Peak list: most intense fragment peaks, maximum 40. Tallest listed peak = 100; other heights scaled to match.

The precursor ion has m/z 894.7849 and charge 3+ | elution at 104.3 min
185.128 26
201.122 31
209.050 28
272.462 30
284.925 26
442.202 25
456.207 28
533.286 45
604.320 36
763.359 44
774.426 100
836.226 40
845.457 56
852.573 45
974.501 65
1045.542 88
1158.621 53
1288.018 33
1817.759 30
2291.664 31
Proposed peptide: TVSANLGMSYSISNVLAEAGLANIMR
Conf.: 0.90
Other contenders: none found
Mods: none
Molecular formula: C114H192N32O38S2
Theoretical neutral mass: 2681.3517 Da
Precursor mass error: -7.0 ppm
Intensity explained: 61%
Cleavages seen: 8 of 25
Source protein: Methylaspartate mutase (NITMOv2_3302, A0A0K2GFF6)
Location: 319-344
Species: Nitrospira moscoviensis
Fragment assignments: internal-LA 185.128, b2 201.122, b5-NH3 456.207, y4 533.286, y5 604.320, y7 774.426, y8 845.457, y9 974.501, y10 1045.542, y11 1158.621

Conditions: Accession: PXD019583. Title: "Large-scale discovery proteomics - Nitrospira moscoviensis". This sample is of Nitrospira moscoviensis origin. The sample: run type: fraction series; strain: M-1; genome: NZ_CP011801.1; material: cells; medium: NOB mineral salts medium with nitrite; setting: membrane bioreactor, steady state; extract: soluble protein fraction, high pH reversed-phase fractionated; fraction: high pH fraction 1. The peptides result from digestion with trypsin. The instrument was Q Exactive.